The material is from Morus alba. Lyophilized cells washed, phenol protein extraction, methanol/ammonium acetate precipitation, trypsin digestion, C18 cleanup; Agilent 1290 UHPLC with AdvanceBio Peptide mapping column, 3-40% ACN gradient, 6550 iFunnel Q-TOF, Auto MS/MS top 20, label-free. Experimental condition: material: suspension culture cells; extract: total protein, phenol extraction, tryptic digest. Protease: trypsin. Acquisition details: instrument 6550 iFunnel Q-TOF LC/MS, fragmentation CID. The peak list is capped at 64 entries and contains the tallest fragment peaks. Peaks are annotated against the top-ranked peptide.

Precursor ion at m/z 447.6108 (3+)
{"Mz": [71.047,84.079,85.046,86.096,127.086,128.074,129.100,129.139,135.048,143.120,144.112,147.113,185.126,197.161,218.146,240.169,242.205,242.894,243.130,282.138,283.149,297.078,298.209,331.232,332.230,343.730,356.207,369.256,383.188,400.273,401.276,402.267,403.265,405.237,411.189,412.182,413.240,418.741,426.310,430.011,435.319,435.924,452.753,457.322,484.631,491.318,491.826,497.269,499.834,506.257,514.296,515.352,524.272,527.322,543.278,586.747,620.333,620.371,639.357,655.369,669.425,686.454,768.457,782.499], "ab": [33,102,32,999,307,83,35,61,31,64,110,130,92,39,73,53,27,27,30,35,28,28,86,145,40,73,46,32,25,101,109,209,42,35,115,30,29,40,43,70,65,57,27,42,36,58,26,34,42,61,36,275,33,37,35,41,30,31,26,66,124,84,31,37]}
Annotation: 84.079 imm K-NH3; 86.096 imm L/I; 129.100 y(1)-H2O; 147.113 y(1); 185.126 internal IA; 218.146 y(2); 298.209 internal IAI; 331.232 y(3); 343.730 y(6)(2+); 400.273 y(7)(2+); 402.267 y(4); 411.189 b(4)-H2O; 413.240 internal GLEL; 515.352 y(5); 524.272 b(5)-H2O; 655.369 b(6); 669.425 y(6)-NH3; 686.454 y(6); 782.499 y(7)-NH3
Ranking:
  EGLELLK(carb)IAIAK [0.90]
Modifications: carbamylation on K7; Theoretical neutral mass: 1339.8075 Da; Intensity explained: 56%; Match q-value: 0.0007; Protein: phosphopyruvate hydratase (L484_003561, W9RDF9); Residues: 227-238; Residues the ladder does not order: E1-L5